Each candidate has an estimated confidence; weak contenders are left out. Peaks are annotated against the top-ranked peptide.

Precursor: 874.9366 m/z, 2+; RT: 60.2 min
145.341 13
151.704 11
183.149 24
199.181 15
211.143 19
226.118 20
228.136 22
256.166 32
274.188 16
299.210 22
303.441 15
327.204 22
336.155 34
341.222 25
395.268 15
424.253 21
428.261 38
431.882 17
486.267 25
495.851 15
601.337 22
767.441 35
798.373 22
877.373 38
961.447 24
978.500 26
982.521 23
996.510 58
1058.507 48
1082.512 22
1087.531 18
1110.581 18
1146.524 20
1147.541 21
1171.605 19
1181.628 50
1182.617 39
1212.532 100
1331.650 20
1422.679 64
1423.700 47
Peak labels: 336.155 -> y3; 1212.532 -> y11; 1422.679 -> y13; 256.166 -> b3; 327.204 -> b4; 424.253 -> b5; 299.210 -> a4; 228.136 -> GVA internal
Best candidate: VGVAPLPTFSGHSYPGY 65%; or something else 35%
Measured neutral mass: 1747.859 Da

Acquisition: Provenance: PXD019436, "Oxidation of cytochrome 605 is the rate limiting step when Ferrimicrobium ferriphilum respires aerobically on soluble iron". Taxon: Ferrimicrobium acidiphilum DSM 19497. Sample details: strain: DSM 19497; material: cells. The digesting enzyme was trypsin. MS instrument: Orbitrap Fusion | fragmentation: HCD.